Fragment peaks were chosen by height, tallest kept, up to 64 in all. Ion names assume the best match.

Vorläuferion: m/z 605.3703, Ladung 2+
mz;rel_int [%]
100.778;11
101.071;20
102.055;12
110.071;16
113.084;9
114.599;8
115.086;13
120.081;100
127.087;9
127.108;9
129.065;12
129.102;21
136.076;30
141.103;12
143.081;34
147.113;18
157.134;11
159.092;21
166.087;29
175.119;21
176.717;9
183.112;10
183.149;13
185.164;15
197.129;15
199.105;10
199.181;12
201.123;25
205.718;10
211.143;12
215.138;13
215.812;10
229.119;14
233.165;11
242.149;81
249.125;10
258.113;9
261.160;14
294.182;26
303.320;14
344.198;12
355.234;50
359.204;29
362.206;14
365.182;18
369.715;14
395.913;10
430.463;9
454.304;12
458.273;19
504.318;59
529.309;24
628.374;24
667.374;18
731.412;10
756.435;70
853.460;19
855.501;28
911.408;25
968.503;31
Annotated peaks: 101.071 (Q immonium) | 115.086 (a(1)) | 143.081 (b(1)) | 175.119 (y(1)) | 242.149 (b(2)) | 355.234 (b(3)) | 359.204 (y(3)) | 369.715 (y(7)-H2O++) | 454.304 (b(4)) | 458.273 (y(4)) | 529.309 (y(5)) | 628.374 (y(6)) | 756.435 (y(7)) | 855.501 (y(8))
Peptide candidates:
#1 (carb)-VVLVQVAVPSR - 90%
Modified residues: carbamylation on the N-terminus
Calculated mass: 1208.7241 Da
Mass error: +1.6 ppm
Intensity explained: 35%
Organism: Candida albicans
Neutral mass: 1208.726 Da
Order not fixed by the main ion series: P9-S10

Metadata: Peptides were produced with trypsin as the protease. These are HCD spectra.